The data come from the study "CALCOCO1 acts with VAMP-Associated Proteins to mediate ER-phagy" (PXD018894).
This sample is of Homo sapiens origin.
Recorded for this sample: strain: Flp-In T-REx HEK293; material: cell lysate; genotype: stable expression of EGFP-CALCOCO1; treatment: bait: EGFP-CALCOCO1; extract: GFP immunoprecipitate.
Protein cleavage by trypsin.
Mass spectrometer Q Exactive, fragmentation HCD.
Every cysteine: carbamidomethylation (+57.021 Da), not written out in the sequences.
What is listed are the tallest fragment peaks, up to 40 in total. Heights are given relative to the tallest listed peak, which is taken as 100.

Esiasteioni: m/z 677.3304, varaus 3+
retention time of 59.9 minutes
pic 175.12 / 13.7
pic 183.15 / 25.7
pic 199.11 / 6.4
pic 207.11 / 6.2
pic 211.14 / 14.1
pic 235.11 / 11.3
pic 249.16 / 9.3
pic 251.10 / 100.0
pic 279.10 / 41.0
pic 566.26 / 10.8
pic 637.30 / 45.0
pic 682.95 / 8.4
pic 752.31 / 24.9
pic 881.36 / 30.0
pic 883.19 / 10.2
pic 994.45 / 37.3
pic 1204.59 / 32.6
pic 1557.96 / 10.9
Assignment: DYIYAVTPLLEDALM[Dioxidation]DR, probable, 85% / something else, unlikely, 15%
PTMs: dioxidation on M15
Mass error: -1.0 ppm
Backbone bonds with an ion: 8 of 16
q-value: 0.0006
Source protein: Splicing factor 3B subunit 1 (SF3B1, O75533)
Protein positions: 1164-1180
Precursor neutral mass: 2028.969 Da
Residues whose order the peaks leave open: D1-Y2, I3-T7, P8-L9, L14-D16
Annotation: 175.12 [y1], 183.15 [internal PL-CO], 199.11 [internal TP], 207.11 [internal YA-CO], 211.14 [internal PL], 235.11 [internal YA], 251.10 [a2], 279.10 [b2], 566.26 [y4], 637.30 [y5], 752.31 [y6], 881.36 [y7], 994.45 [y8], 1204.59 [y10]